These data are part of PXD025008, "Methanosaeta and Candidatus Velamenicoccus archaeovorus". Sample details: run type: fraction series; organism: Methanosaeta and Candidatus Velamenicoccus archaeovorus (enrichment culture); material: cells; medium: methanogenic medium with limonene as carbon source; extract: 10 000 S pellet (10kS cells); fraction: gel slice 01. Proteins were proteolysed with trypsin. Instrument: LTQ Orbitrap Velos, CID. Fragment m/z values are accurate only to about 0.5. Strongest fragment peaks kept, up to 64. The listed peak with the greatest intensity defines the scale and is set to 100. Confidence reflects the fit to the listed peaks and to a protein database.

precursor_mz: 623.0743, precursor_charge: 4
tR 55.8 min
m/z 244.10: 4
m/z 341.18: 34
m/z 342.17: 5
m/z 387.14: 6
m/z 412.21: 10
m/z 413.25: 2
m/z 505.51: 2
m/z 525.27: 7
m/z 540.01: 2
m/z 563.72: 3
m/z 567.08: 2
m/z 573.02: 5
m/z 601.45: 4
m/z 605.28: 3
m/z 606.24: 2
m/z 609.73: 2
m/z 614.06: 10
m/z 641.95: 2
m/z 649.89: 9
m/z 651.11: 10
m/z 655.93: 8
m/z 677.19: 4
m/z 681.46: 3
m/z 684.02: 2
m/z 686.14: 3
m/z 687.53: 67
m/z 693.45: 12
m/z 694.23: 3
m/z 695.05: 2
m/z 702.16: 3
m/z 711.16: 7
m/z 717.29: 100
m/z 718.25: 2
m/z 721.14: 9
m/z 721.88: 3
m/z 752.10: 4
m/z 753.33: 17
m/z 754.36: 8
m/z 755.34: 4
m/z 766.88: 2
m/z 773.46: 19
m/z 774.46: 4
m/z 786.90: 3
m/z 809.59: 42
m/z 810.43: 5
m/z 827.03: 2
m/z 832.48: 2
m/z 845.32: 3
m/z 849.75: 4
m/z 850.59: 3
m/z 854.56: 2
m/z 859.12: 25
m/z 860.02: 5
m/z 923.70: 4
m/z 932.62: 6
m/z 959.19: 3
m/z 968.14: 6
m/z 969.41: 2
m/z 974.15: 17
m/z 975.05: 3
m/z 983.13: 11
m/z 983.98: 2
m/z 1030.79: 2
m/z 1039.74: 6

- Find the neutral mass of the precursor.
  2488.268 Da, found by subtracting 1.00728 from the m/z and multiplying the difference by 4.

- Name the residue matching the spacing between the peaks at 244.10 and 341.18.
  It works out to 97.08, which fits proline (P) (residue mass 97.05).

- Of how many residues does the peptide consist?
  23 residues in total.

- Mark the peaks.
  809.59 [b15++], 341.18 [y3], 859.12 [b16++], 773.46 [y7], 753.33 [y14++ or y21-H2O+++], 974.15 [b18-H2O++], 693.45 [y13-H2O++], 983.13 [b18++], 651.11 [b12++], 412.21 [y4], 721.14 [y20+++], 525.27 [y5], 932.62 [b17++], 774.46 [y7 isotope], 244.10 [y2], 601.45 [b11++], 413.25 [y4 isotope]

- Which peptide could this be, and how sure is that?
  1) ITDISRPTTTDVSDDVFTIAPPK | 0.99

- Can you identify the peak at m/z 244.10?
  It is y2 at m/z 244.10: the last 2 residues (PK), charge 1+.

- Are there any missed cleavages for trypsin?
  Missed sites: 0.